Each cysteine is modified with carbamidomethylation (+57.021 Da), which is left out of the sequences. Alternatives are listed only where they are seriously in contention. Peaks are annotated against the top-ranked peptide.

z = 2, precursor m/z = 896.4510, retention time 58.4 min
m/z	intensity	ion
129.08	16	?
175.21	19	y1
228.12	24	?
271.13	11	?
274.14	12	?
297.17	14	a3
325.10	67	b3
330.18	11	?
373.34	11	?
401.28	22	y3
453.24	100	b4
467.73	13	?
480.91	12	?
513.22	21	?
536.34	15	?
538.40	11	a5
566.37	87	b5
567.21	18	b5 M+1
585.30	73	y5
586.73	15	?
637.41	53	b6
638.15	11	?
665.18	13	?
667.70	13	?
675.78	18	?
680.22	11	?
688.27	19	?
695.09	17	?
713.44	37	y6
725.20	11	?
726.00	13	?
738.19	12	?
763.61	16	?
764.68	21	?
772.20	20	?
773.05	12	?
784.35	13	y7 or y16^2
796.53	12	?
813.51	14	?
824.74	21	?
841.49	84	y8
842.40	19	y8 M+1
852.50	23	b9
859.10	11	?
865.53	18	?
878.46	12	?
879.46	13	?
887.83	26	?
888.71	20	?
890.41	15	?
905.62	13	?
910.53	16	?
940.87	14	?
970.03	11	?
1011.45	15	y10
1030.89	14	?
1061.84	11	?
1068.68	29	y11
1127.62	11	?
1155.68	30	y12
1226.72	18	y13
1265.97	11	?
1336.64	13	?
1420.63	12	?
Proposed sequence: [Gln->pyro-Glu]-QNVQIASGAVGAQPSPER
Confidence in the match: confident
Other contenders: none close
Error: -2.1 ppm | Order taken from the database: Q1-V3, G11-A12, P14-S15, P16-E17

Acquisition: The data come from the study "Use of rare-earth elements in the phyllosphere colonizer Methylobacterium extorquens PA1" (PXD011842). This one is from Methylorubrum extorquens PA1. Sample conditions: strain: PA1; material: bacterial cells. The digesting enzyme was trypsin. The instrument was Orbitrap Fusion, and the fragmentation method was HCD. Fragment masses are of low resolution, good to about 0.5 m/z.